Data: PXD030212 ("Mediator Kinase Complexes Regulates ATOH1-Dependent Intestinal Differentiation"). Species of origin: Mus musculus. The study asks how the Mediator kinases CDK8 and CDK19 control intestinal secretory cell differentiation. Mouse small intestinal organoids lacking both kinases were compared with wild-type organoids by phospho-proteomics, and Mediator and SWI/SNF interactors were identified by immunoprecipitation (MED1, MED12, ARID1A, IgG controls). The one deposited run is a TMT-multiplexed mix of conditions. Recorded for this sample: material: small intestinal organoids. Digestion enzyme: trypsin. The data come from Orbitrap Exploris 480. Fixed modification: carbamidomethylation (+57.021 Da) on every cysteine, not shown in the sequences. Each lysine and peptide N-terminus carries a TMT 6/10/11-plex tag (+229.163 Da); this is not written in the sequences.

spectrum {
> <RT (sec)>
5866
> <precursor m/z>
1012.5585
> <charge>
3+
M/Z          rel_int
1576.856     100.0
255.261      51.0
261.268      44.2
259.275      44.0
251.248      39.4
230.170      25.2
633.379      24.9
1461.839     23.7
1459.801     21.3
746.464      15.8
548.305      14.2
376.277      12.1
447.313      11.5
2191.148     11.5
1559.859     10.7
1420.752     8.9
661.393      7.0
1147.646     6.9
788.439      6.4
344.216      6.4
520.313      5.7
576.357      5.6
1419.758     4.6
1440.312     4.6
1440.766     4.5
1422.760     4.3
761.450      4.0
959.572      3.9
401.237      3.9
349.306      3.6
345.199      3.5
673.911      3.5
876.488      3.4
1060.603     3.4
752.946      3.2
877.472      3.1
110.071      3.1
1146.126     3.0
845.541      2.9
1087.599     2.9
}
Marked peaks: 1576.856 -> b10; 230.170 -> cleaved tag; 633.379 -> y4; 1461.839 -> b9; 1459.801 -> y12; 746.464 -> y5; 548.305 -> b3; 376.277 -> y1; 447.313 -> y2; 2191.148 -> b16; 1559.859 -> b10-NH3; 661.393 -> b4; 1147.646 -> y9; 344.216 -> b1; 520.313 -> a3; 576.357 -> y3; 959.572 -> y7; 401.237 -> b2; 673.911 -> b8++; 876.488 -> b6; 1060.603 -> y8; 845.541 -> y6
Candidate: NGFIQSLKDDPSQSTNVLGEAK
How sure: 99%
Not ruled out: -
Modifications: only the fixed ones
Calculated monoisotopic mass: 3034.6544 Da
Share of listed intensity explained: 58%
Bonds covered: 17 of 21
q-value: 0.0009
Organism: Staphylococcus aureus
Observed mass: 3034.654 Da
Residues the ladder does not order: Q5-S6, L7-K8, P11-Q13